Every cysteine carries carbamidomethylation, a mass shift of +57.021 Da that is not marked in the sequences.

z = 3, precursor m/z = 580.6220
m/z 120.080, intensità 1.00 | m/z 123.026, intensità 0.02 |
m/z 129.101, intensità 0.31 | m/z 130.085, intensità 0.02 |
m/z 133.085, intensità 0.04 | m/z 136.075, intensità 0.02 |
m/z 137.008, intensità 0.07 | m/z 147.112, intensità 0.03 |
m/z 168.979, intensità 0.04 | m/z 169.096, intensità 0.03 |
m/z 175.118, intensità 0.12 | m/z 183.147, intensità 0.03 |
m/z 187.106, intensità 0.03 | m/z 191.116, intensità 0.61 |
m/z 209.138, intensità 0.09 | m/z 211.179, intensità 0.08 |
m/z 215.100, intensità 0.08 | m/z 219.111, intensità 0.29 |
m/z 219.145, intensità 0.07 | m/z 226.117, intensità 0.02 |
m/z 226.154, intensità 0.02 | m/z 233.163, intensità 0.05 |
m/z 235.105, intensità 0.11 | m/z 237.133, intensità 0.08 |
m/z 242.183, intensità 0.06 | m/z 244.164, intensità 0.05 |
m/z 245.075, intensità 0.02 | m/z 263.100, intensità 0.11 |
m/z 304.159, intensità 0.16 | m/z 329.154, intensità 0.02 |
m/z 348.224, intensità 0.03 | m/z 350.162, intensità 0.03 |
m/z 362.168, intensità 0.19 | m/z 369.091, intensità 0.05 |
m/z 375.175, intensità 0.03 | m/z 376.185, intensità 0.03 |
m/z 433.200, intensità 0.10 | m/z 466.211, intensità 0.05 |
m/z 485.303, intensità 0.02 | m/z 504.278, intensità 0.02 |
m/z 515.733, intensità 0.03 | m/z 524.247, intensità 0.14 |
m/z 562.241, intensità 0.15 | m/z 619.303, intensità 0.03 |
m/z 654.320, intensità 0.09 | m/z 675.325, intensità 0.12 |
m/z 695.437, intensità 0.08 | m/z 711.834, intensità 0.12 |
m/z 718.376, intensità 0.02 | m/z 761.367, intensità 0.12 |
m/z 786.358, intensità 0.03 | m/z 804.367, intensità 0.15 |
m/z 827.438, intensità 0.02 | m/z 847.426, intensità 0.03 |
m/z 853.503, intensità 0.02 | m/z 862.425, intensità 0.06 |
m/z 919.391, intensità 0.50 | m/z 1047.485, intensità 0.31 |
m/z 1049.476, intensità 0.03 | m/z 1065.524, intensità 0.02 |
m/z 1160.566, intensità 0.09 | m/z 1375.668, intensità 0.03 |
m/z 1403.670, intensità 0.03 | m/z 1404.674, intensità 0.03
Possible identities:
#1 AFVDFLKDEIEEER | 0.99
Formula: C78H118N18O27
Theoretical neutral mass: 1738.8414 Da
Error: +1.6 ppm
Bond coverage: 12 of 13
Fragment annotation: 120.080 Imm-F, 175.118 y1, 187.106 int VD-CO, 191.116 a2, 215.100 int VD, 219.111 b2, 235.105 int DF-CO, 242.183 int LK, 245.075 int DE, 263.100 int DF, 304.159 y2, 362.168 int FVD, 376.185 int DFL, 433.200 b4, 504.278 int DFLK, 515.733 y8-NH3^2, 524.247 y8^2, 562.241 y4, 654.320 b11^2, 675.325 y5, 711.834 y11^2, 761.367 y12^2, 786.358 y6-H2O, 804.367 y6, 919.391 y7, 1047.485 y8, 1065.524 b9, 1160.566 y9

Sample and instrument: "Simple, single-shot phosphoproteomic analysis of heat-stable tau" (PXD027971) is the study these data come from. The study's record names Macaca mulatta and Rattus norvegicus. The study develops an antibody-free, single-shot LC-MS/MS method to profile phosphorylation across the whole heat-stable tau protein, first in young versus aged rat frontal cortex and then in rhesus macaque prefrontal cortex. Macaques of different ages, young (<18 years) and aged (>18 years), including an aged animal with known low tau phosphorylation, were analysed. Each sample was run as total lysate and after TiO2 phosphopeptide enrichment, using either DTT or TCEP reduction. Sample details: material: dorsolateral prefrontal cortex; time: 15.5 years of age; age group: young; extract: heat-stable fraction, total lysate (unenriched). The protein sample was treated with trypsin for digestion. Acquired on Q Exactive.